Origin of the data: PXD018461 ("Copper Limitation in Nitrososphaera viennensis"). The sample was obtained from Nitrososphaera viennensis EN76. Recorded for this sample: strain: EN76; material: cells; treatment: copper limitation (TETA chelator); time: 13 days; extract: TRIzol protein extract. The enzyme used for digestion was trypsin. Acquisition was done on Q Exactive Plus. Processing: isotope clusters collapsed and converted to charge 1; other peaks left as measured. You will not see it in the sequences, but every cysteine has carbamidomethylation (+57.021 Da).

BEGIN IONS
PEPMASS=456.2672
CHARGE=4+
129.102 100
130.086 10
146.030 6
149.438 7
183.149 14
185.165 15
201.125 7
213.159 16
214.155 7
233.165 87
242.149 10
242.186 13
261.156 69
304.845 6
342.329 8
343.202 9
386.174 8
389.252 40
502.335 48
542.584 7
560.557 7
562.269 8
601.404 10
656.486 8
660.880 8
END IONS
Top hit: FLQLTKFDDLVLKNK
Estimated confidence: 0.90
Mods: none
Monoisotopic mass: 1821.0400 Da
Precursor mass error: -0.2 ppm
Backbone bonds with an ion: 4 of 14
Taxon: Nitrososphaera viennensis
Observed mass: 1821.040 Da
Order not fixed by the main ion series: F1-L4, T5-L10, K13-K15
What each peak is: 389.252 (y3); 502.335 (y4); 601.404 (y5); 660.880 (y11^2+); 129.102 (y1-H2O); 130.086 (y1-NH3); 233.165 (a2); 185.165 (int(LV-CO)); 213.159 (int(LV)); 214.155 (int(LQ-CO)); 242.149 (int(LQ)); 242.186 (int(LK))